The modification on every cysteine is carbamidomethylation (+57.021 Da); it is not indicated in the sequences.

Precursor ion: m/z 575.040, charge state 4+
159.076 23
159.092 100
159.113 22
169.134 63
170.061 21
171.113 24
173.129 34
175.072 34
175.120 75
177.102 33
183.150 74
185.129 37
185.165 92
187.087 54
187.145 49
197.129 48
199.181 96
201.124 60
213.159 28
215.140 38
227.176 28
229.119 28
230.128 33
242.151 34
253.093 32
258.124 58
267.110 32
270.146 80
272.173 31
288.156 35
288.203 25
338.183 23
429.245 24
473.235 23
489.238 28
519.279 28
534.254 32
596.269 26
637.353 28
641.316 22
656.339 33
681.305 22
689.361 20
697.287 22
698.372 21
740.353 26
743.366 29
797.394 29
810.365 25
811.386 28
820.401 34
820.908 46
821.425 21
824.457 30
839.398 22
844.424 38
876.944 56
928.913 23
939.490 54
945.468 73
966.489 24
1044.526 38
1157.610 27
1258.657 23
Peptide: SSLAWLDEHTLVTTSHDASVK
P(correct): 0.99
PTMs: none
Calculated mass: 2296.1335 Da
Explained intensity: 33%
Backbone bonds with an ion: 13 of 20
Species: Homo sapiens
Measured neutral mass: 2296.131 Da
Peak labels:
immonium W: 159.092
b2: 175.072
b3-H2O: 270.146
b3: 288.156
y9^2: 473.235
y5: 519.279
y6: 656.339
y13-H2O^2: 689.361
y13^2: 698.372
y7: 743.366
y15-H2O^2: 811.386
y15^2: 820.401
y15^2 iso1: 820.908
b15^2: 821.425
y8: 844.424
y16^2: 876.944
y9: 945.468
y10: 1044.526
y11: 1157.610
y12: 1258.657

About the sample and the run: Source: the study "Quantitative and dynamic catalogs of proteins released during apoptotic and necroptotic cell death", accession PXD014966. Derived from Homo sapiens. Conditions of this sample: time: 7 h; method: label-free. Peptides were produced with trypsin as the protease. The fragmentation method was HCD.